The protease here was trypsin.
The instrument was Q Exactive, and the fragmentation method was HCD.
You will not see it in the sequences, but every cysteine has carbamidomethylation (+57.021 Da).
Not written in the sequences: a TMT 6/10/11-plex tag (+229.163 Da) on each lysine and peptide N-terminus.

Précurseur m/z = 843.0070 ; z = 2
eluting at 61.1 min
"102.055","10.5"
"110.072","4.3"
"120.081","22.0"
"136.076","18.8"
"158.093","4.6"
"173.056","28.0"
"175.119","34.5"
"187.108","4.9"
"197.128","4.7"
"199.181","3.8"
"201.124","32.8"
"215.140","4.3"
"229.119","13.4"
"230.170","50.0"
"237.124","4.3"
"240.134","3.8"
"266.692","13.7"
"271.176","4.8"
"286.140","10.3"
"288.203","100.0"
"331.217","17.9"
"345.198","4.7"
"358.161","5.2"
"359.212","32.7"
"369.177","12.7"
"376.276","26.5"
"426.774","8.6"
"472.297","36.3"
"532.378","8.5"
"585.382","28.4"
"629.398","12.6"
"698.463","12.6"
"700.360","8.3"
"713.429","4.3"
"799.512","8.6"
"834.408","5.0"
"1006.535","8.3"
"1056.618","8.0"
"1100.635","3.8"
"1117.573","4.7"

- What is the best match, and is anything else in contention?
  ELLLTAADLLDLR
Probability: 99%

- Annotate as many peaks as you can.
  288.203	y2
230.170	whole tag
472.297	b2
175.119	y1
201.124	internal DL-CO
359.212	b1
585.382	b3
331.217	a1
229.119	internal DL
698.463	b4
629.398	y5
102.055	immonium E
799.512	b5
1056.618	b8
271.176	y2-NH3
197.128	internal LT-H2O
158.093	y1-NH3
215.140	internal LT
1100.635	y10